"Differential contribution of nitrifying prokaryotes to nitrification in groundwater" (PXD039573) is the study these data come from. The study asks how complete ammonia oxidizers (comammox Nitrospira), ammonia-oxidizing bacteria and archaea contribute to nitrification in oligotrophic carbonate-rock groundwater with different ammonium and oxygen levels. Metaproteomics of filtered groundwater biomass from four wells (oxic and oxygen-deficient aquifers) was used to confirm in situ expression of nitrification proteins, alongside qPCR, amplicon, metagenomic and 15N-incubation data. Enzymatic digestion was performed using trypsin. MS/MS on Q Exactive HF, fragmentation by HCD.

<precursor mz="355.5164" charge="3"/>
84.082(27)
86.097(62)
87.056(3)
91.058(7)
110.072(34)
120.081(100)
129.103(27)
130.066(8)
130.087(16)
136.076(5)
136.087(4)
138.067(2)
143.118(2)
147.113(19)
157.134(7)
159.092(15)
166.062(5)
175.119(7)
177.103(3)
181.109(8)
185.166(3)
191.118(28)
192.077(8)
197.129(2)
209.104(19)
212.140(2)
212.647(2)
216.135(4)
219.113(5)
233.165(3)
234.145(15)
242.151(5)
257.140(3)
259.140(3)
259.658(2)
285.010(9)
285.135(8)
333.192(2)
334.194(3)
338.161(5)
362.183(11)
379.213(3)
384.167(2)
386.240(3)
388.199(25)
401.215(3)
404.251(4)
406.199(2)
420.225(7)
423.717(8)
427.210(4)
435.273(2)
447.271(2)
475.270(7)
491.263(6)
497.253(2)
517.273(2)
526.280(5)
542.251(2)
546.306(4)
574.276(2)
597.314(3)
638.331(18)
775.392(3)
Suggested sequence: AFAHFAWSK
Confidence: very strong
Modified residues: none | Molecular formula: C53H69N13O11 | Monoisotopic mass: 1063.5240 Da | Precursor mass error: +3.2 ppm | Bonds covered: 8 of 8
Annotated peaks:
84.082(27) <imm. K-NH3>
86.097(62) <?>
87.056(3) <?>
91.058(7) <?>
110.072(34) <imm. H>
120.081(100) <imm. F>
129.103(27) <y1-H2O+>
130.066(8) <?>
130.087(16) <y1-NH3+>
136.076(5) <?>
136.087(4) <?>
138.067(2) <?>
143.118(2) <?>
147.113(19) <y1+>
157.134(7) <?>
159.092(15) <imm. W>
166.062(5) <?>
175.119(7) <?>
177.103(3) <?>
181.109(8) <int(AH-CO)>
185.166(3) <?>
191.118(28) <a2+>
192.077(8) <?>
197.129(2) <?>
209.104(19) <int(AH)>
212.140(2) <?>
212.647(2) <?>
216.135(4) <y2-H2O+>
219.113(5) <b2+>
233.165(3) <?>
234.145(15) <y2+>
242.151(5) <?>
257.140(3) <int(HF-CO)>
259.140(3) <?>
259.658(2) <?>
285.010(9) <?>
285.135(8) <int(HF)>
333.192(2) <?>
334.194(3) <?>
338.161(5) <?>
362.183(11) <?>
379.213(3) <?>
384.167(2) <?>
386.240(3) <?>
388.199(25) <y6++>
401.215(3) <?>
404.251(4) <?>
406.199(2) <?>
420.225(7) <y3+>
423.717(8) <y7++>
427.210(4) <b4+>
435.273(2) <?>
447.271(2) <?>
475.270(7) <?>
491.263(6) <y4+>
497.253(2) <y8++>
517.273(2) <?>
526.280(5) <?>
542.251(2) <int(HFAW)>
546.306(4) <?>
574.276(2) <b5+>
597.314(3) <?>
638.331(18) <y5+>
775.392(3) <y6+>